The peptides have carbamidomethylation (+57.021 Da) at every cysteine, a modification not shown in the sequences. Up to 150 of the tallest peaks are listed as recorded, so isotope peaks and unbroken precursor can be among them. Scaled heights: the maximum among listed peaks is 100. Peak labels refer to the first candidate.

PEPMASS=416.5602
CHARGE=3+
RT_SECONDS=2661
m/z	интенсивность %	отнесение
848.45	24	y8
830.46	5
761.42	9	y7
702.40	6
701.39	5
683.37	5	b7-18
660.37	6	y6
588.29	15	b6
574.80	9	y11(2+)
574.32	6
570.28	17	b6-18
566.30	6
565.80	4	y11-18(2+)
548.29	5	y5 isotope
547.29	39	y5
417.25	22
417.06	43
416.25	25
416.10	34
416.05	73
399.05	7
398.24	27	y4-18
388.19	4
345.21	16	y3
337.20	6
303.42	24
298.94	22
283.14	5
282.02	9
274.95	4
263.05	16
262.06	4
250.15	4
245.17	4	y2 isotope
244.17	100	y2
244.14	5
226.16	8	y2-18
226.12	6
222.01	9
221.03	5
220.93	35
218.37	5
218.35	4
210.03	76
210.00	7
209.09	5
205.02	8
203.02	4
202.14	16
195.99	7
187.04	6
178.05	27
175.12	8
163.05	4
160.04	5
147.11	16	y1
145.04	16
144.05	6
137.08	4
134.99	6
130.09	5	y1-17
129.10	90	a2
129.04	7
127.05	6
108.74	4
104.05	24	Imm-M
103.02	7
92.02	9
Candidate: VGDKSTLMATPK
Estimated probability: 99%
PTMs: none
Precursor mass error: -0.3 ppm
Matched intensity: 40%
Bonds covered: 8 of 11
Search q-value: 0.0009
Protein match: Uncharacterized protein, isoform A (Dvir\GJ23558, B4LW50)
Position in protein: 232-243
Measured neutral mass: 1246.659 Da

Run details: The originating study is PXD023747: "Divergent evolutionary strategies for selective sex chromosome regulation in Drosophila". Material from Drosophila virilis was analysed. Sample conditions: treatment: FLAG-only control pull-down; extract: anti-FLAG affinity purification, on-bead tryptic digest. The enzyme used for digestion was trypsin. Which instrument and fragmentation? Q Exactive HF and HCD.